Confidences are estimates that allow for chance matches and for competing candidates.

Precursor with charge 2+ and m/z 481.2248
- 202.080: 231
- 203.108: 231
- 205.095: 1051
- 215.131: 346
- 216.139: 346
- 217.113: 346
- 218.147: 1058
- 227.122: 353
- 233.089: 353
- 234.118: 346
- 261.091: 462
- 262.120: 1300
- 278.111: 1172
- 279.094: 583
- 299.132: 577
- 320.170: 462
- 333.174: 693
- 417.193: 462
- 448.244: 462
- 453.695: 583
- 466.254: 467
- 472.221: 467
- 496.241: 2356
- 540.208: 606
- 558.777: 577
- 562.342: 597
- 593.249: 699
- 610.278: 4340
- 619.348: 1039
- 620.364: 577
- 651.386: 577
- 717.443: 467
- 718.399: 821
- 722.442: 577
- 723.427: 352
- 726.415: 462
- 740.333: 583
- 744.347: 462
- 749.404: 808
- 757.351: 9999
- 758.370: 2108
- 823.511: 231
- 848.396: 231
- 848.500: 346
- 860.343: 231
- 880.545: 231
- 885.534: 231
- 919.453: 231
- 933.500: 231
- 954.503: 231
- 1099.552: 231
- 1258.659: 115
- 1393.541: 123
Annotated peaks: 218.147 (y2), 333.174 (y3), 496.241 (y4), 610.278 (y5), 757.351 (y6), 205.095 (b2), 593.249 (y5-NH3), 740.333 (y6-NH3), 472.221 (precursor-H2O^2), 278.111 (NY internal), 279.094 (YD internal), 540.208 (FNYD internal)
First choice: GFFNYDAK
Est. probability: 0.99
PTMs: none; Molecular formula: C46H60N10O13; Calculated monoisotopic mass: 960.4341 Da; Error: +1.0 ppm; Explained intensity: 55%; Measured neutral mass: 960.435 Da; Residues whose order the peaks leave open: G1-F2, A7-K8

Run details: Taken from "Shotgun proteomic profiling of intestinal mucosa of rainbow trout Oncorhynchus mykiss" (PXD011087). Source species: Oncorhynchus mykiss. The sample: material: posterior intestinal mucosa; treatment: Yersinia ruckeri biotype 2 (A7959-11) bath exposure; time: 3 days post exposure; extract: FASP tryptic digest. Peptides were produced with trypsin as the protease. Spectra were acquired on TripleTOF 5600.